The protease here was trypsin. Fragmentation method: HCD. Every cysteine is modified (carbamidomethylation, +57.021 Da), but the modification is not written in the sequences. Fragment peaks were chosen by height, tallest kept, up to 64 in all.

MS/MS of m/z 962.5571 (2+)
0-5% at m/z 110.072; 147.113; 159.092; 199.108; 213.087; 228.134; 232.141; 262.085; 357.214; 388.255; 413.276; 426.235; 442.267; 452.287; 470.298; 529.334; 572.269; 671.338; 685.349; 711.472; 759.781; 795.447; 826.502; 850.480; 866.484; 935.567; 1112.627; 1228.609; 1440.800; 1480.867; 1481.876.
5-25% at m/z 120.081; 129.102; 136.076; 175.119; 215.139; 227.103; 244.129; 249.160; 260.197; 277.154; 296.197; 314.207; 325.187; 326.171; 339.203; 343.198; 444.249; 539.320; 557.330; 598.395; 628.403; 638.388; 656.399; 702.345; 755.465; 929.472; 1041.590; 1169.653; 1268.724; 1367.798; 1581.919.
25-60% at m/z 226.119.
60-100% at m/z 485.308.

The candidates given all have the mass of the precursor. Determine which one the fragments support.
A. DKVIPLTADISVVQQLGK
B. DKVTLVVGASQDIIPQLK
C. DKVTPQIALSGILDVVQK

DKVTLVVGASQDIIPQLK, listed as B.

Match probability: 0.99
Assignments:
129.10 → y1-H2O
147.11 → y1
215.14 → int(TL)
226.12 → b2-H2O
227.10 → b2-NH3
228.13 → int(VGA)
244.13 → b2
260.20 → y2
296.20 → int(VTL-H2O)
314.21 → int(VTL)
325.19 → b3-H2O
326.17 → b3-NH3
339.20 → int(IPQ)
343.20 → b3
388.26 → y3
413.28 → int(VTLV)
426.24 → b4-H2O
442.27 → b9(2+)
444.25 → b4
452.29 → int(IIPQ)
485.31 → y4
529.33 → a5
539.32 → b5-H2O
557.33 → b5
598.40 → y5
628.40 → a6
638.39 → b6-H2O
656.40 → b6
711.47 → y6
755.47 → b7
826.50 → y7
1041.59 → y9
1112.63 → y10
1169.65 → y11
1268.72 → y12
1367.80 → y13
1480.87 → y14
1481.88 → y14+i
1581.92 → y15